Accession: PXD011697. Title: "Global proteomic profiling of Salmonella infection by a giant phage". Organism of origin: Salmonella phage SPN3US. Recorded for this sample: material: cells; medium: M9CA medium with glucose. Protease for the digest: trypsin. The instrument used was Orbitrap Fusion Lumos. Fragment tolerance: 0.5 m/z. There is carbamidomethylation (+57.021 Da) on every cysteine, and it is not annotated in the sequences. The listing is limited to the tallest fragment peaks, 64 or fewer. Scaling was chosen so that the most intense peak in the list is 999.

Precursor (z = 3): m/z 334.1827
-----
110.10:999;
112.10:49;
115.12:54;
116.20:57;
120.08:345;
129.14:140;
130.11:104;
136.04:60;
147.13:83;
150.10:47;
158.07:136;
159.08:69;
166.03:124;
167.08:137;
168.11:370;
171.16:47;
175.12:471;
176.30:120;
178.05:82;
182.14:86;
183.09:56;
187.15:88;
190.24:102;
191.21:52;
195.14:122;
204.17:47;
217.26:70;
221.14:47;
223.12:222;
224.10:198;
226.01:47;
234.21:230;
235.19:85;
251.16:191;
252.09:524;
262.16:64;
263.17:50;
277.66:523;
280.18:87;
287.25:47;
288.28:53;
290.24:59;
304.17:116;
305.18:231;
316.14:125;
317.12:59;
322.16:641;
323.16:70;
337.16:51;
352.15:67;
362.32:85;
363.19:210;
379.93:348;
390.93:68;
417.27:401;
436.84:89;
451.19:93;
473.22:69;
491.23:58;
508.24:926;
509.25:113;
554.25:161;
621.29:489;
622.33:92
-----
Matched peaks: 175.12 = y1; 322.16 = y2; 451.19 = y3; 508.24 = y4; 621.29 = y5; 379.93 = y6++; 436.84 = y8++; 304.17 = y2-H2O; 305.18 = y2-NH3; 491.23 = y4-NH3; 168.11 = b2-H2O; 158.07 = a2 or y1-NH3; 110.10 = imm. H; 120.08 = imm. F; 509.25 = y4 iso1; 622.33 = y5 iso1
Leading candidate: KGGHLGEFR (0.99)
Modifications: none
Molecular formula: C44H69N15O12
Explained intensity: 50%
Bond coverage: 7 of 8
Observed mass: 999.526 Da